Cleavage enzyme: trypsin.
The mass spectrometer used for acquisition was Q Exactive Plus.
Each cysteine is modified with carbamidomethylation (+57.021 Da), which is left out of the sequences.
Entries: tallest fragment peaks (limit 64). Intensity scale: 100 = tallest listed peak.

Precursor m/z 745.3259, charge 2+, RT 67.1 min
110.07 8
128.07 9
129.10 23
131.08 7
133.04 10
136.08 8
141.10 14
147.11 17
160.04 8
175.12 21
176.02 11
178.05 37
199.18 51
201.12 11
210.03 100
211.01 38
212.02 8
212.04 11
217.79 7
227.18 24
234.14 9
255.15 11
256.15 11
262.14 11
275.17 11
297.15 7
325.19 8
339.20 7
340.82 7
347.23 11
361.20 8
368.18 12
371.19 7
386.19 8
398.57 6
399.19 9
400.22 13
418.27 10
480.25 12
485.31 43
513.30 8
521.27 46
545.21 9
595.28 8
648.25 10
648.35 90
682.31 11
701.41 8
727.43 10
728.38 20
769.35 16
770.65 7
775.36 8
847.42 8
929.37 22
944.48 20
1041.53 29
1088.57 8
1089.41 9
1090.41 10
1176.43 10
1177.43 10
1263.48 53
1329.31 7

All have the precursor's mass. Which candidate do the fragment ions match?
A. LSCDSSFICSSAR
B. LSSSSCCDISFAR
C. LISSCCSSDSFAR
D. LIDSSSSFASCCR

Candidate C, LISSCCSSDSFAR.

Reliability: 0.99
Labelled peaks: C(cam) immonium 133.04; y1+ 175.12; a2+ 199.18; b2+ 227.18; y4+ 480.25; y9++ 545.21; y5+ 595.28; y6+ 682.31; y7+ 769.35; y8+ 929.37; y9+ 1089.41; y9+ isotope 1090.41; y10+ 1176.43; y10+ isotope 1177.43; y11+ 1263.48